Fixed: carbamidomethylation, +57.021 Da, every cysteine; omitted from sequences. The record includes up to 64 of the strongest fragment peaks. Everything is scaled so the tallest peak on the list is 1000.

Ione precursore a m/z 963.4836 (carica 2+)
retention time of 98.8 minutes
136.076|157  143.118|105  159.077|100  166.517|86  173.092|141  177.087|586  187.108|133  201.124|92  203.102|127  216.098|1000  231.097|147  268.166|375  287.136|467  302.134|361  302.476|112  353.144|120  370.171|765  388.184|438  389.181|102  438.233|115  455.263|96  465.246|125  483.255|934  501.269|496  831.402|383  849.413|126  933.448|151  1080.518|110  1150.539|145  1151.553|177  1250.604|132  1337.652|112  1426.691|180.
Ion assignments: 177.09 = y(2) +SA; 216.10 = b(2) +SQ; 287.14 = b(3) +A; 388.18 = b(4) +T; 501.27 = b(5) +L; 1250.60 = b(12); 159.08 = y(2)-18; 370.17 = b(4)-18; 483.26 = b(5)-18; 173.09 = int. AT; 187.11 = int. VS; 201.12 = int. TV; 203.10 = int. TE-28; 231.10 = int. TE; 302.13 = int. TEA; 136.08 = imm(Y)
Proposed sequence: SQATLPSYFGPTVTEAVSA [90%]
Molecular formula: C86H132N20O30
Calculated mass: 1924.9418 Da
Error: +5.6 ppm
Explained intensity: 70%
Backbone bonds with an ion: 6 of 18

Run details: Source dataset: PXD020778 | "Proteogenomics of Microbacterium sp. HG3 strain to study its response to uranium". Material from Microbacterium sp. was analysed. The sample: strain: HG3. Digestion enzyme: trypsin. Data were collected on Q Exactive HF.